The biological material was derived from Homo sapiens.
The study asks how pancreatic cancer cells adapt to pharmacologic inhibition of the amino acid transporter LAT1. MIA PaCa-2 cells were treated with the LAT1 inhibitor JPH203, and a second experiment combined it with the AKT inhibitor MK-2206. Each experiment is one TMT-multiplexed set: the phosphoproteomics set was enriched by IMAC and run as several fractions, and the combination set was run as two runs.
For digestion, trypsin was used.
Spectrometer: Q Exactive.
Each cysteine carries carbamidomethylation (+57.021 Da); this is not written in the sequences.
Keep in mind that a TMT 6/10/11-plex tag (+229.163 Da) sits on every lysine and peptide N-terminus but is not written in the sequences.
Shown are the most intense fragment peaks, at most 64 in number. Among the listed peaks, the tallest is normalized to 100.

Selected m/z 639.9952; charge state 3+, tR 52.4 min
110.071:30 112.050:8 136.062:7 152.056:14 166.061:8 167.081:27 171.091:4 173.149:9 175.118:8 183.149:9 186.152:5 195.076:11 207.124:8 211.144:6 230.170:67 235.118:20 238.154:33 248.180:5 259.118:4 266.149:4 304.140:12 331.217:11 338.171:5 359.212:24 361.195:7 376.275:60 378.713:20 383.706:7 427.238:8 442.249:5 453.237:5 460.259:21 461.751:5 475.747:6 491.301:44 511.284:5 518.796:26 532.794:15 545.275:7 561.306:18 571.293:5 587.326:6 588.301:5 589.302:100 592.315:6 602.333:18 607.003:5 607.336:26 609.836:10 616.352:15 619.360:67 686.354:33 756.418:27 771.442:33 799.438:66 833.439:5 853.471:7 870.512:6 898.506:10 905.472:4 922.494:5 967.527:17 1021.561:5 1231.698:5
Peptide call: ETEPLVS(+79.97)PHQDK
P(correct): 0.99
Modified residues: phosphorylation on S7; Chemical formula: C75[13C]8H135N18[15N]2O29P; Calculated monoisotopic mass: 1916.9651 Da; Error: -0.7 ppm; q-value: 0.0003; Species: Homo sapiens; Measured neutral mass: 1916.964 Da; Residues the ladder does not order: none
Peak annotations:
m/z 110.07: imm. H
m/z 183.15: internal PL-CO
m/z 207.12: internal PH-CO
m/z 211.14: internal PL
m/z 230.17: tag ion
m/z 235.12: internal PH
m/z 331.22: a1
m/z 359.21: b1
m/z 376.28: y1
m/z 378.71: y4²⁺
m/z 427.24: y5²⁺
m/z 442.25: b2-H2O
m/z 460.26: b2
m/z 461.75: y6-H3PO4²⁺
m/z 491.30: y2
m/z 511.28: y7-H3PO4²⁺
m/z 561.31: a3
m/z 571.29: b3-H2O
m/z 589.30: b3
m/z 602.33: y3-NH3
m/z 607.34: precursor-H3PO4³⁺
m/z 616.35: y9-H3PO4²⁺
m/z 619.36: y3
m/z 686.35: b4
m/z 756.42: y4
m/z 771.44: a5
m/z 799.44: b5
m/z 853.47: y5
m/z 870.51: a6
m/z 898.51: b6
m/z 922.49: y6-H3PO4
m/z 967.53: b7-H3PO4
m/z 1021.56: y7-H3PO4
m/z 1231.70: y9-H3PO4